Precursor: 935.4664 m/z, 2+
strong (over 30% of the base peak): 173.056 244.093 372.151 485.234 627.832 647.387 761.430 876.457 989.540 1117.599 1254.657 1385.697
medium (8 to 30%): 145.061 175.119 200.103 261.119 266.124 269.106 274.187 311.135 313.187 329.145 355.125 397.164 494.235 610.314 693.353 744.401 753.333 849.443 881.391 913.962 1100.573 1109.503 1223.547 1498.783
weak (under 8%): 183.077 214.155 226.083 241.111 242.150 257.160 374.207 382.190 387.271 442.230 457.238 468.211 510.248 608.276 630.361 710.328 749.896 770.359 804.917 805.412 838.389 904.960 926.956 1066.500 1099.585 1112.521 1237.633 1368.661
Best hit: [Carbamyl]-EAQIMHQLDNPYIVR (almost certain, 99%)
Theoretical neutral mass: 1868.9203 Da; Precursor error: -1.1 ppm; Intensity explained: 89%; Taxon: Homo sapiens; Order not fixed by the main ion series: P11-Y12
Peak identities: y6+ = 761.43; y9+ = 1117.60; y10+ = 1254.66; b3+ = 372.15; y11+ = 1385.70; y8+ = 989.54; b1+ = 173.06; b4+ = 485.23; y10++ = 627.83; b2+ = 244.09; y5+ = 647.39; y7+ = 876.46; y1+ = 175.12; y12+ = 1498.78; internal AQ = 200.10; y9-NH3+ = 1100.57; internal MH = 269.11; internal HQ = 266.12; b3-NH3+ = 355.13; y2+ = 274.19; internal MHQ = 397.16; b6+ = 753.33; b7+ = 881.39; internal HQLD = 494.24; y14++ = 849.44; b9+ = 1109.50; a1+ = 145.06; internal AQI = 313.19; y6-NH3+ = 744.40; b10+ = 1223.55; y11++ = 693.35; y3+ = 387.27; y9-H2O+ = 1099.59; parent-NH3++ = 926.96; internal IMH = 382.19; internal QI = 242.15; y11-NH3+ = 1368.66; y12++ = 749.90; internal QIMH = 510.25; y13-NH3++ = 805.41; internal QI-CO = 214.16; b4-NH3+ = 468.21; y13-H2O++ = 804.92; y10-NH3+ = 1237.63; internal MH-CO = 241.11; y2-NH3+ = 257.16; a4+ = 457.24; internal PYI = 374.21; b2-H2O+ = 226.08; y5-NH3+ = 630.36

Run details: The sample originates from Homo sapiens. Proteolysis: trypsin. Which fragmentation method? HCD.